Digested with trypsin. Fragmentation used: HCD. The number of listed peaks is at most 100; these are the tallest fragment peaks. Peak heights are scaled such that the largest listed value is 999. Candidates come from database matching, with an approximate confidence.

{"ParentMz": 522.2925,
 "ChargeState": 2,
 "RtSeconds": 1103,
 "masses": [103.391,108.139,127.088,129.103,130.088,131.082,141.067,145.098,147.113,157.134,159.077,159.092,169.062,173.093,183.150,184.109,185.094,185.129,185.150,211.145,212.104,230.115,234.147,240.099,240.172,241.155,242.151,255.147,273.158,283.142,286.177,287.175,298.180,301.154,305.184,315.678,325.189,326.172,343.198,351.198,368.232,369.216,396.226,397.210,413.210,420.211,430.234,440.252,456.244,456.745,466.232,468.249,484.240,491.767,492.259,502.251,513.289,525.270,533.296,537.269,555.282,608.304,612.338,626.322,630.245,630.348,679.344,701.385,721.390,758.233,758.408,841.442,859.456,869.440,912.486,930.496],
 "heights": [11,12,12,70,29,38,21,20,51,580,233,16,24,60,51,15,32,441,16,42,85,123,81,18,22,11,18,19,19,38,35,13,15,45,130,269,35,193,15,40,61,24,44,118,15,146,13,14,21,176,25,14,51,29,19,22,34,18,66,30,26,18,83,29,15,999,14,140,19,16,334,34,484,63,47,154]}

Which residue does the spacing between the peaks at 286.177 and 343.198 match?
The gap amounts to 57.021; the matching residue is glycine (G) at residue mass 57.021.

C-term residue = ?
Lysine (K)

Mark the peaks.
{"129.103": "y1-H2O", "130.088": "y1-NH3", "131.082": "int(TG-CO)", "141.067": "int(TG-H2O)", "145.098": "int(AT-CO)", "147.113": "y1", "157.134": "a2", "159.077": "int(TG)", "173.093": "int(AT)", "183.150": "int(PL-CO)", "185.129": "b2", "211.145": "int(PL)", "212.104": "int(ATG-H2O)", "230.115": "int(ATG)", "234.147": "y2", "286.177": "b3", "287.175": "y3-H2O", "301.154": "int(ATGA)", "305.184": "y3", "315.678": "y6(2+)", "325.189": "b4-H2O", "326.172": "int(PLD)", "343.198": "b4", "351.198": "y7(2+)", "396.226": "b5-H2O", "397.210": "int(APLD)", "420.211": "y4", "430.234": "y9(2+)", "456.745": "y10-H2O(2+)", "484.240": "int(PLDAS)", "513.289": "parent-H2O(2+)", "533.296": "y5", "612.338": "y6-H2O", "630.348": "y6", "701.385": "y7", "721.390": "b8-H2O", "758.408": "y8", "841.442": "y9-H2O", "859.456": "y9", "912.486": "y10-H2O", "930.496": "y10"}

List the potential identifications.
LATGAPLDASK (99%)

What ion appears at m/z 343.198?
m/z 343.198 corresponds to b4, i.e. the first 4 residues (LATG), charge 1+.

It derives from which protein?
Branched-chain-amino-acid aminotransferase, mitochondrial (BAT1, P38891), residues 17 to 27.

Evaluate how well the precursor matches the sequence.
By calculation the m/z is 522.2902, which means an error of +4.4 ppm.

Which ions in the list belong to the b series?
b2, b3 and b4.